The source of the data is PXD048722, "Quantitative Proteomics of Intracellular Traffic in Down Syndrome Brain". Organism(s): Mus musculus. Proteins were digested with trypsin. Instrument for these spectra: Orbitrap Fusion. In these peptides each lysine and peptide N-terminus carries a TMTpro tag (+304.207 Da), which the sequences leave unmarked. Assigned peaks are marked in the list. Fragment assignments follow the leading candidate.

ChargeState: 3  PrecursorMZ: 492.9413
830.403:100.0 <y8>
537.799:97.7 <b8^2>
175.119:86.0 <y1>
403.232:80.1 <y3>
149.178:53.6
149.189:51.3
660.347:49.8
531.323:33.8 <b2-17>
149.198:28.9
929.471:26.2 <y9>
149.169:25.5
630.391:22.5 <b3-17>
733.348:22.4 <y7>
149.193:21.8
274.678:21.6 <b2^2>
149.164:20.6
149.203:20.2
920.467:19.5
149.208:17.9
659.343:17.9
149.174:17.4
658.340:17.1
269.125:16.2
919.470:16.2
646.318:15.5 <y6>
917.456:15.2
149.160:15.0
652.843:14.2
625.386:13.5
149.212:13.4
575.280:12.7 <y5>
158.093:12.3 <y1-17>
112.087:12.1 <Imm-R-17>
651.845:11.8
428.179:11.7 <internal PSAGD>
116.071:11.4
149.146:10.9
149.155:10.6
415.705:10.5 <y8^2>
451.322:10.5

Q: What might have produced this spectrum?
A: SRVPSAGDVER
Assignment confidence: 0.99
Other possibilities: nothing close

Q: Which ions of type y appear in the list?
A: y1, y3, y5, y6, y7, y8 and y9.

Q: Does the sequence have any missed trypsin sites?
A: The enzyme failed to cut after R2, giving a count of 1.